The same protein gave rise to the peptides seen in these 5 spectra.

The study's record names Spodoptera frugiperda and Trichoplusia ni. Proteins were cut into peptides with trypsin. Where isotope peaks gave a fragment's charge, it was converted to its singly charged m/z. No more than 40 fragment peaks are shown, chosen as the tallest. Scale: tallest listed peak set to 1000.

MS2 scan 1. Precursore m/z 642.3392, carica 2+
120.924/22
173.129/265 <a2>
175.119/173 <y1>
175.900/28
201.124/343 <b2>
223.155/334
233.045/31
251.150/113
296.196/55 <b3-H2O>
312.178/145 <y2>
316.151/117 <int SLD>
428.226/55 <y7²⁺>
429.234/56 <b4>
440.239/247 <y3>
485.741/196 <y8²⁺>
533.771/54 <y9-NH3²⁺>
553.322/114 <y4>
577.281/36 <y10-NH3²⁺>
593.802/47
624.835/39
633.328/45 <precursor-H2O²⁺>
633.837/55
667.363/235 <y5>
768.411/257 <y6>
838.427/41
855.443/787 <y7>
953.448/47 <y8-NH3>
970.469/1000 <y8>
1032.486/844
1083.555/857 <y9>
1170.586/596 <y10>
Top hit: LSLDSTNLQHR
Match probability: 99%

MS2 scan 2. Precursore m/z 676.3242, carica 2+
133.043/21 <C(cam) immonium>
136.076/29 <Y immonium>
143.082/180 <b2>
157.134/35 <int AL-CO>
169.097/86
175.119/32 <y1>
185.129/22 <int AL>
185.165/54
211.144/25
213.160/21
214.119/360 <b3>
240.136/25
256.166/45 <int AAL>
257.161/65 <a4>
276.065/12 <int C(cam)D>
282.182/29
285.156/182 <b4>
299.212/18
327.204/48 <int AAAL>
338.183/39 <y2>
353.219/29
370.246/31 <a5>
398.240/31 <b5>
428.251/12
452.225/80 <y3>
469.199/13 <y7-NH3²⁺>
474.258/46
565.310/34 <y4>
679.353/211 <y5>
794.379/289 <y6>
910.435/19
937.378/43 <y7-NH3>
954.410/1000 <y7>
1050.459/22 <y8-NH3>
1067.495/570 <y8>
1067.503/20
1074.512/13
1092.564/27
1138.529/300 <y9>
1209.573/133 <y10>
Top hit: AAAALC(cam)DNLNYR
Match probability: 99%

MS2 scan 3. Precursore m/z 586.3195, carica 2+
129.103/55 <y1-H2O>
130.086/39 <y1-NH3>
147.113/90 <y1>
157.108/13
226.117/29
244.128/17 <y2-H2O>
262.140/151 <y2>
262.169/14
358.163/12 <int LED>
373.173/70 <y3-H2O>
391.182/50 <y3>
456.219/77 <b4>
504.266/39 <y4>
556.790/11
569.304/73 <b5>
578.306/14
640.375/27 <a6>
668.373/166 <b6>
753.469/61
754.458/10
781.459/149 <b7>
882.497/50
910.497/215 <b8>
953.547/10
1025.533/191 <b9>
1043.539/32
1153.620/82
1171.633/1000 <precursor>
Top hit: RPSDIVLEDK
Match probability: 99%

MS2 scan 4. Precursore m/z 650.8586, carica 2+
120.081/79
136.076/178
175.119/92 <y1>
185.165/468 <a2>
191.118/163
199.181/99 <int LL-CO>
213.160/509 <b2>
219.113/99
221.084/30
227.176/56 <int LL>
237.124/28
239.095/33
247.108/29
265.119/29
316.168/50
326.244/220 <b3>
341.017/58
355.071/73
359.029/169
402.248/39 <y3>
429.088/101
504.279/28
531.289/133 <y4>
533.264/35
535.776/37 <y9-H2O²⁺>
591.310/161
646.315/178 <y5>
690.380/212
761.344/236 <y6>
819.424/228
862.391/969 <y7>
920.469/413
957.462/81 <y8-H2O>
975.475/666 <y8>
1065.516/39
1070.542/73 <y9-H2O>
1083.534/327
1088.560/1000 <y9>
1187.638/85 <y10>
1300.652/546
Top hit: IVLLTDDEINR
Match probability: 99%

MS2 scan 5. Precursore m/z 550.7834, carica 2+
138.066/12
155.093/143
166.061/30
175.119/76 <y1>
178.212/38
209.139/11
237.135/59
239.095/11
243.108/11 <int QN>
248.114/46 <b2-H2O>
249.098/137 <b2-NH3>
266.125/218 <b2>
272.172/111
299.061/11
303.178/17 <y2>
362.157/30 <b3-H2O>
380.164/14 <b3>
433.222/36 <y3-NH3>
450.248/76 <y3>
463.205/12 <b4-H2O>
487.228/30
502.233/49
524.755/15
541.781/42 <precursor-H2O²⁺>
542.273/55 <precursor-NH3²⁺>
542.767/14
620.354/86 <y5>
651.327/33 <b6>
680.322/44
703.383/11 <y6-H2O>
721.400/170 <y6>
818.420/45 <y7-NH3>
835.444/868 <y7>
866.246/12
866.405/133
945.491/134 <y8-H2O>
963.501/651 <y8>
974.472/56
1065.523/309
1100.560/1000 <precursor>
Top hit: HQNTAVFQR
Match probability: 99%

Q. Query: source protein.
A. Protein DIS3 homolog (LOC113500872, A0A7E5WAB7, Trichoplusia ni).

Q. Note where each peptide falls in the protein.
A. HQNTAVFQR (99-107), IVLLTDDEINR (171-181), RPSDIVLEDK (299-308), AAAALCDNLNYR (814-825), LSLDSTNLQHR (910-920).

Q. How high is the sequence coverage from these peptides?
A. 53 of 979 residues covered (5%).